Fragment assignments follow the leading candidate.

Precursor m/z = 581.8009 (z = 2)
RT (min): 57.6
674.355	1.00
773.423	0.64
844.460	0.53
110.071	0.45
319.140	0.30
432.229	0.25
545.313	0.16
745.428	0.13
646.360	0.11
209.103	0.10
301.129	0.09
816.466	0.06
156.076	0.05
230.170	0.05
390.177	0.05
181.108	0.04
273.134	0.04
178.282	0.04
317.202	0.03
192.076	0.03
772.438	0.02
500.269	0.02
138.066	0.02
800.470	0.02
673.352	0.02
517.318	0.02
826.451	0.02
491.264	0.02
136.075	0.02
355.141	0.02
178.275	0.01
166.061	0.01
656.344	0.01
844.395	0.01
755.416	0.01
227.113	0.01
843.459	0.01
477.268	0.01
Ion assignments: 319.140 y2, 390.177 y3, 317.202 b1, 432.229 b2, 545.313 b3, 674.355 b4, 773.423 b5, 844.460 b6, 491.264 b7++, 301.129 y2-H2O, 656.344 b4-H2O, 755.416 b5-H2O, 826.451 b6-H2O, 517.318 a3, 646.360 a4, 745.428 a5, 816.466 a6, 181.108 int. AH-CO, 209.103 int. AH, 110.071 immonium H, 136.075 immonium Y, 230.170 cleaved tag
Hits:
1) (tmt)-SDLEVAHY (near certain)
Modifications: a TMT 6/10/11-plex tag on the N-terminus
Intensity explained: 92%
Cleavages seen: 7 of 7
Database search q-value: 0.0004
Protein: Complement component C8 beta chain (C8B, A0A8C0LYP7)
Protein positions: 297-304
Neutral mass: 1161.587 Da
Peptide ends: one end was not made by the enzyme

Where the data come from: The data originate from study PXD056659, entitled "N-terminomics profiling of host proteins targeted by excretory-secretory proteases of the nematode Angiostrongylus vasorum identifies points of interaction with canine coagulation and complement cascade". Species listed for the study: Canis lupus familiaris and Angiostrongylus vasorum. Experimental condition: material: serum; health: healthy; tmt channels: Angiostrongylus vasorum ESP-treated and PBS control, 5 dogs each; extract: post-polymer N-terminal peptides (TAILS). The proteins underwent trypsin digestion. Fragmentation: HCD; instrument: Orbitrap Fusion Lumos.